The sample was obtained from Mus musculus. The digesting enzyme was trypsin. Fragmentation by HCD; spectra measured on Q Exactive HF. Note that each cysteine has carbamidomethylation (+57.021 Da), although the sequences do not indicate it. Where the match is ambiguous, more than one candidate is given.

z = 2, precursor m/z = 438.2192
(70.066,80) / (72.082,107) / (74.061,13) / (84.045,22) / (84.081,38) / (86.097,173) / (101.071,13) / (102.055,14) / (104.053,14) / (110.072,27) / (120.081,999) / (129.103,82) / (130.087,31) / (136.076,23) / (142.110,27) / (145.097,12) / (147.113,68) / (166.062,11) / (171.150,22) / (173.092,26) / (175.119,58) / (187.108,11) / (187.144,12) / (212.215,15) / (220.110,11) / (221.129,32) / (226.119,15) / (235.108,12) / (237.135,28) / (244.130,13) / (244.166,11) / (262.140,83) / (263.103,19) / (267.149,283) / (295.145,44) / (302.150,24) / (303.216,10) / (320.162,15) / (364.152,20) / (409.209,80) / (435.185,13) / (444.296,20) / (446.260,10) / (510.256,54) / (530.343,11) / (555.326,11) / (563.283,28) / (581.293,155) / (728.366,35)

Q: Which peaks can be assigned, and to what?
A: 147.113 is y1 | 262.140 is y2 | 409.209 is y3 | 510.256 is y4 | 581.293 is y5 | 728.366 is y6 | 295.145 is b2 | 129.103 is y1-H2O | 130.087 is y1-NH3 | 244.130 is y2-H2O | 563.283 is y5-H2O | 267.149 is a2 | 145.097 is int. AT-CO | 173.092 is int. AT | 235.108 is int. FD-CO | 263.103 is int. FD | 302.150 is int. FAT-H2O | 320.162 is int. FAT | 364.152 is int. TFD | 435.185 is int. ATFD | 74.061 is immonium T | 84.081 is immonium K-NH3 | 120.081 is immonium F

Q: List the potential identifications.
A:
- FFATFDK - near certain

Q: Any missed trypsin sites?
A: It has none.

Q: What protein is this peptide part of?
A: Calsequestrin-2 (Casq2, O09161), residues 195 to 201.